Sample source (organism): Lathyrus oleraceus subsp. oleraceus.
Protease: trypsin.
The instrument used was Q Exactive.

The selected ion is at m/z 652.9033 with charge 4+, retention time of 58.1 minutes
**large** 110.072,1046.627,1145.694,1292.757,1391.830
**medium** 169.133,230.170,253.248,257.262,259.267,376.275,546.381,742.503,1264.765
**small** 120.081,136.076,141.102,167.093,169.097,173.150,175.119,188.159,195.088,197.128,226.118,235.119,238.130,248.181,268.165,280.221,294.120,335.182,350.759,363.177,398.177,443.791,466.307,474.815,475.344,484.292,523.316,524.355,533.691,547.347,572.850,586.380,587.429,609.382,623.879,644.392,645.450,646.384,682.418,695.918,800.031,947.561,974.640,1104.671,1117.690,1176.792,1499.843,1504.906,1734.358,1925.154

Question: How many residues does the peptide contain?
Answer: A total of 19 residues.

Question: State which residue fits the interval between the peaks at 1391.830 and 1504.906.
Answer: The spacing of 113.076 matches leucine or isoleucine (L/I), whose residue mass is 113.084.

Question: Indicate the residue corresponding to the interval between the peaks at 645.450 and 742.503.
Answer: The gap equals 97.053 and corresponds to proline (P), which has a residue mass of 97.053.

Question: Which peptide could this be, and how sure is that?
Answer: (tmt)-K(tmt)LSSGDVFVIPAGHPVAVK(tmt)
Confidence: very high
Other candidates: -

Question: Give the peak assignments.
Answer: Imm-H 110.072; Imm-F 120.081; internal PA-CO 141.102; internal GH-CO 167.093; internal PA 169.097; internal PV-CO 169.133; internal GH 195.088; internal PV 197.128; internal PAG 226.118; tag ion 230.170; internal HP 235.119; internal PVA 268.165; b2 2+ 350.759; internal PAGH 363.177; y1 376.275; b5 2+ 466.307; y2 475.344; y3 546.381; b1 587.429; y10 2+ 609.382; y4 645.450; y5 742.503; b6 1046.627; y9 1104.671; b7 1145.694; a8 1264.765; b8 1292.757; b9 1391.830; b10 1504.906

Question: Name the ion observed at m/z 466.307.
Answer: m/z 466.307 is b5 2+: the first 5 residues (KLSSG), charge 2+.

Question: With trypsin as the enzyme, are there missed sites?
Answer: 1: after K1.